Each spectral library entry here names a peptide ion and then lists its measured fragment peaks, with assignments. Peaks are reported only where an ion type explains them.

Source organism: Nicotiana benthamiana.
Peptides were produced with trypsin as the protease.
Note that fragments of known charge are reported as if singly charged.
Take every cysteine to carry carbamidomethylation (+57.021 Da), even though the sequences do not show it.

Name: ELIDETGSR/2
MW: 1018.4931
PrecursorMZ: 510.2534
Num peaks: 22
102.055 54 a1+
175.119 90 y1+
201.123 58 int. ID-CO
215.139 474 a2+
217.082 20 int. DE-CO
225.123 65 b2-H2O+
229.118 92 int. ID
243.134 257 b2+
245.077 45 int. DE
319.172 112 y3+
338.206 41 b3-H2O+
358.161 19 int. IDE
389.190 30 y7++
420.220 262 y4+
453.233 34 b4-H2O+
531.251 40 y5-H2O+
549.262 286 y5+
646.276 83 y6-H2O+
664.289 999 y6+
759.362 47 y7-H2O+
777.372 693 y7+
890.460 24 y8+
Estimated probability: 0.99

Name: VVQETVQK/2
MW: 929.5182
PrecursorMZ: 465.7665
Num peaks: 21
101.071 153 Q immonium
102.055 30 E immonium
129.102 325 y1-H2O+
130.086 110 y1-NH3+
147.113 222 y1+
171.149 999 a2+
199.144 309 b2+
228.134 72 int. VQ
257.160 54 y2-H2O+
258.108 44 int. QE
258.145 118 y2-NH3+
275.171 134 y2+
327.203 35 b3+
374.239 57 y3+
475.287 154 y4+
539.277 44 b5-H2O+
604.332 229 y5+
714.377 327 y6-H2O+
715.361 454 y6-NH3+
732.387 892 y6+
831.457 303 y7+
Estimated probability: 0.99

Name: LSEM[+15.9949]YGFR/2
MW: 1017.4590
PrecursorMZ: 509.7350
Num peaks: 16
102.055 511 E immonium
120.081 301 F immonium
136.076 414 Y immonium
173.128 558 a2+
175.119 458 y1+
183.113 145 b2-H2O+
201.123 488 b2+
379.209 268 y3+
542.272 497 y4+
625.310 206 y5-CH4SO+
689.307 301 y5+
754.351 362 y6-CH4SO+
818.350 327 y6+
841.383 599 y7-CH4SO+
887.371 98 y7-H2O+
905.385 999 y7+
Estimated probability: 0.99